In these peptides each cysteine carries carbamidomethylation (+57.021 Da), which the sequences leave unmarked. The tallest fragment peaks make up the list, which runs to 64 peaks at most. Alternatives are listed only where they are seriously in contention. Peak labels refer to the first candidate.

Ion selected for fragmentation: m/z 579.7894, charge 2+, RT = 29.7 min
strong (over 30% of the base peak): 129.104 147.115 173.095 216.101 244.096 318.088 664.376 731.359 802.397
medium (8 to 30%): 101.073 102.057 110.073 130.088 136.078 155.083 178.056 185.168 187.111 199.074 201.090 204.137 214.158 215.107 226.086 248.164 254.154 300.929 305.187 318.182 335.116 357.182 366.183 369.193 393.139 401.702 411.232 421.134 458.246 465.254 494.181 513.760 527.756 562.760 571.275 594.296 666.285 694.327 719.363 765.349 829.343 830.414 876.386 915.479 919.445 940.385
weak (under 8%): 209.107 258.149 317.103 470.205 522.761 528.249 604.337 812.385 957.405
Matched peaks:
| m/z | ion |
|---|---|
| 102.057 | E immonium |
| 110.073 | H immonium |
| 129.104 | y1-H2O+ |
| 130.088 | y1-NH3+ |
| 147.115 | y1+ |
| 187.111 | y2-NH3+ |
| 204.137 | y2+ |
| 209.107 | AH internal |
| 216.101 | a2+ |
| 226.086 | b2-H2O+ |
| 244.096 | b2+ |
| 318.182 | y3+ |
| 357.182 | b3+ |
| 366.183 | y6++ |
| 401.702 | y7++ |
| 458.246 | y8++ |
| 465.254 | y4+ |
| 513.760 | y9-H2O++ |
| 571.275 | p-NH3++ |
| 594.296 | y5+ |
| 694.327 | b6+ |
| 731.359 | y6+ |
| 802.397 | y7+ |
| 915.479 | y8+ |
What it could be:
- NEIAHEFNGK [confident]
Chemical formula: C50H75N15O17 | Calculated mass: 1157.5465 Da | Error: +15.3 ppm | Bonds covered: 8 of 9 | Measured neutral mass: 1157.564 Da | Residues whose order the peaks leave open: N1-E2

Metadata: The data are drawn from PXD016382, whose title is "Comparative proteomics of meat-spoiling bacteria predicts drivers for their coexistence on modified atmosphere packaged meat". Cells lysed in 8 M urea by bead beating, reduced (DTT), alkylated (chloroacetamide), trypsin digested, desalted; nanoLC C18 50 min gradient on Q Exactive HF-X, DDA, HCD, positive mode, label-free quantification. Experimental condition: material: bacterial cells; medium: meat simulation medium; time: exponential growth phase. The digest was prepared with trypsin. The instrument was Q Exactive HF-X, and the fragmentation method was HCD.